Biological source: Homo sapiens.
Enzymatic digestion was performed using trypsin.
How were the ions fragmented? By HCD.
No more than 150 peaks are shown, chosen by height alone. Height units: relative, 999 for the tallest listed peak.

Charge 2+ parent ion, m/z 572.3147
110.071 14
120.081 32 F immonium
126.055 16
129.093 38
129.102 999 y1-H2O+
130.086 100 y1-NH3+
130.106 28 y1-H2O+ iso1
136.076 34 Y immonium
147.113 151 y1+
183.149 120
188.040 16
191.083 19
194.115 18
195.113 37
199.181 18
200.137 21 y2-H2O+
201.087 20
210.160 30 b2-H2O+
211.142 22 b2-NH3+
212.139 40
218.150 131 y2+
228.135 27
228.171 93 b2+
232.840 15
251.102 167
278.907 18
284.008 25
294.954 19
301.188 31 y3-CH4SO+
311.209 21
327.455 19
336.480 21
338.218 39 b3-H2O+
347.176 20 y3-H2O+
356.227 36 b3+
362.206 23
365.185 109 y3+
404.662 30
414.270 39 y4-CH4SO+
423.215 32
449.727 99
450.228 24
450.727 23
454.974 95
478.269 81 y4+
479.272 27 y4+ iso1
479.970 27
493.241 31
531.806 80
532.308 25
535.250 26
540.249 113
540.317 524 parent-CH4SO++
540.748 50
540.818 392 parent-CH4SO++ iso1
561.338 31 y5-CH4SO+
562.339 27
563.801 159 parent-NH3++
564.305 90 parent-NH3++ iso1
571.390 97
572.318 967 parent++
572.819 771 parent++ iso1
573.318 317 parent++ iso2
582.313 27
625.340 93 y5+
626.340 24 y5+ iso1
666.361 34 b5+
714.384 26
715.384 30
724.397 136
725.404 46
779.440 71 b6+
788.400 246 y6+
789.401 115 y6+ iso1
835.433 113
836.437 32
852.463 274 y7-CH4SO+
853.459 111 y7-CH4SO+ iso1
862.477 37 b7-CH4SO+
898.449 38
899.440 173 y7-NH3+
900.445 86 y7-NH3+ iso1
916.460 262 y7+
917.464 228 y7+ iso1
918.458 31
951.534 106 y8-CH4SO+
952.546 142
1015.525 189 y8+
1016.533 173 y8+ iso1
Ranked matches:
1) KVQYFLM(+15.99)AK [99%]
PTMs: oxidation on M7
Molecular formula: C54H86N12O13S
Calculated mass: 1142.6158 Da
Explained intensity: 78%
Source protein: Laforin (EPM2A, O95278)
Neutral mass: 1142.615 Da